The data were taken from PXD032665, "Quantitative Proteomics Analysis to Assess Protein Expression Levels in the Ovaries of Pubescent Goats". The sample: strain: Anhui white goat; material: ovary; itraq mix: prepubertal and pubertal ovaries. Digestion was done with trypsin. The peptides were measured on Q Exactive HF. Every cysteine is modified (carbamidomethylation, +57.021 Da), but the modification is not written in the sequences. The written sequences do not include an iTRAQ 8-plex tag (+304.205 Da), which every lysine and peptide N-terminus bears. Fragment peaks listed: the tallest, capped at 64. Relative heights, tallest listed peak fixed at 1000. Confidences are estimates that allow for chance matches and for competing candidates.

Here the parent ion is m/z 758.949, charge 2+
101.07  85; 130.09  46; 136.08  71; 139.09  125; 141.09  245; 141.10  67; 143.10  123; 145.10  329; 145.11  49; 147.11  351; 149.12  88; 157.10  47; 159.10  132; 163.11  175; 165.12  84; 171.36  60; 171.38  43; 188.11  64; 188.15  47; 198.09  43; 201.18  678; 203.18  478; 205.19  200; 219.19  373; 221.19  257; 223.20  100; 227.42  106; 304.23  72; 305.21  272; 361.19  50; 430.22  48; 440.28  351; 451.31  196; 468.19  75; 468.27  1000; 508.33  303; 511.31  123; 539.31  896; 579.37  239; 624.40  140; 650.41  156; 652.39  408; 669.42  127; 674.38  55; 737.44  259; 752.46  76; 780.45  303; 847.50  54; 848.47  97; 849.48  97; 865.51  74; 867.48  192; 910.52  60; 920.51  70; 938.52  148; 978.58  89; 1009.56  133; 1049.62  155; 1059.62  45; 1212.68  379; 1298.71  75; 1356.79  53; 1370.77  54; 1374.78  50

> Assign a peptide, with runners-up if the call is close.
* YALQSAAGK | 99%

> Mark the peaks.
m/z 101.07: imm(Q)
m/z 136.08: imm(Y)
m/z 440.28: a1
m/z 451.31: y1
m/z 468.27: b1
m/z 508.33: y2
m/z 511.31: a2
m/z 539.31: b2
m/z 579.37: y3
m/z 624.40: a3
m/z 650.41: y4
m/z 652.39: b3
m/z 737.44: y5
m/z 752.46: a4
m/z 780.45: b4
m/z 847.50: y6-H2O
m/z 848.47: y6-NH3
m/z 849.48: b5-H2O
m/z 865.51: y6
m/z 867.48: b5
m/z 910.52: a6
m/z 920.51: b6-H2O
m/z 938.52: b6
m/z 978.58: y7
m/z 1009.56: b7
m/z 1049.62: y8

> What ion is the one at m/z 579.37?
m/z 579.37: y3, the last 3 residues (AGK), charge 1+.

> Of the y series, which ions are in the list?
y1, y2, y3, y4, y5, y6, y7 and y8.

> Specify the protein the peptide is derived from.
PDS5 cohesin associated factor B (PDS5B, A0A452DTN3), residues 419 to 427.